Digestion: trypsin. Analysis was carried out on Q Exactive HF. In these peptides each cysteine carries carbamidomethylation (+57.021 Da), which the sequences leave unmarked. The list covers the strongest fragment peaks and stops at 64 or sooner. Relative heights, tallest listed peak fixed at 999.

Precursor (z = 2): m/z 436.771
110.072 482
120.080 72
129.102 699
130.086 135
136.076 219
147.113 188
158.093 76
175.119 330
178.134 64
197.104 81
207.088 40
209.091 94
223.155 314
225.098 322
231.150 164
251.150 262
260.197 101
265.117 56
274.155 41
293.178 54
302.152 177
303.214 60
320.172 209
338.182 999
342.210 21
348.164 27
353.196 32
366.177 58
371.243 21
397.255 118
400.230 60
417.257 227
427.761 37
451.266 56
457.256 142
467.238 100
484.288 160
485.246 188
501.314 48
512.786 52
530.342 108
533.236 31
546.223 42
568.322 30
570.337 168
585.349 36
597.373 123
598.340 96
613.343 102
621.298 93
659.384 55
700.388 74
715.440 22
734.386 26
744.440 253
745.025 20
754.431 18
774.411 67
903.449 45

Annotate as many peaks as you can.
y1 147.11 | y2 260.20 | y3 397.26 | y4 484.29 | y5 597.37 | y6 744.44 | b5 613.34 | y1-H2O 129.10 | y1-NH3 130.09 | b3-H2O 371.24 | a5 585.35 | parent-H2O 2+ 427.76 | int. ISH-H2O 320.17 | int. ISH 338.18 | int. ISHI 451.27 | imm(H) 110.07 | imm(F) 120.08

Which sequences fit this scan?
KFISHIK
Match confidence: 0.99
Lower-ranked matches: none in contention